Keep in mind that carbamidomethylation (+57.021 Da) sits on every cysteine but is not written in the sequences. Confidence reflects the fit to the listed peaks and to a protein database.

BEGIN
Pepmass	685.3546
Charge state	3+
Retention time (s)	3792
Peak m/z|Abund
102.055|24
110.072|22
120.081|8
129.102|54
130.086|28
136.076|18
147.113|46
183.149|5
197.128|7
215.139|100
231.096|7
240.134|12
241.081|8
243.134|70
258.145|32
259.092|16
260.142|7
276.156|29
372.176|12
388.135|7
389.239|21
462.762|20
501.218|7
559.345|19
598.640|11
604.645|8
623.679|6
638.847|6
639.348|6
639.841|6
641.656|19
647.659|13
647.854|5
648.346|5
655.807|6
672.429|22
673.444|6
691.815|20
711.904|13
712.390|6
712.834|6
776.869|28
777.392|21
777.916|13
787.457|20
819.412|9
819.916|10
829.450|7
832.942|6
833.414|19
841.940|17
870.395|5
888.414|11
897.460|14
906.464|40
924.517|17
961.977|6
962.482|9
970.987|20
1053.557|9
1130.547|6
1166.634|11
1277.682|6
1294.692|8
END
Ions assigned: {"102.06": "imm E", "110.07": "imm H", "129.10": "y1-H2O", "130.09": "y1-NH3", "147.11": "y1", "215.14": "a2", "231.10": "internal EE-CO", "241.08": "internal EE-H2O", "243.13": "b2", "258.15": "y2-H2O", "259.09": "internal EE", "260.14": "internal MK", "276.16": "y2", "372.18": "b3", "388.14": "internal EEE", "389.24": "y3", "462.76": "y8²⁺", "501.22": "b4", "559.35": "y5", "604.65": "y15³⁺", "638.85": "y11-H2O²⁺", "639.35": "y11-H2O²⁺+i", "647.66": "y16³⁺", "647.85": "y11²⁺", "672.43": "y6", "691.82": "b11²⁺", "711.90": "y12²⁺", "776.87": "b13²⁺", "787.46": "y7", "832.94": "y14-H2O²⁺", "833.41": "b14²⁺", "841.94": "y14²⁺", "870.40": "b7-H2O", "888.41": "b7", "897.46": "y15-H2O²⁺", "906.46": "y15²⁺", "924.52": "y8", "961.98": "y16-H2O²⁺", "962.48": "y16-H2O²⁺+i", "970.99": "y16²⁺", "1053.56": "y9", "1130.55": "b9", "1166.63": "y10", "1277.68": "y11-NH3", "1294.69": "y11"}
Sequence: LEEEMKQLEHDIGIIEK (almost certain)
Monoisotopic mass: 2053.0402 Da
Precursor mass error: +0.9 ppm
Share of listed intensity explained: 83%
From protein: Enkurin (ENKUR, Q8TC29)
Organism: Homo sapiens
Neutral mass: 2053.042 Da
Order taken from the database: none

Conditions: The biological material was derived from Homo sapiens. The sample: material: ejaculated spermatozoa. Proteolysis was carried out with trypsin. Fragmentation type: HCD.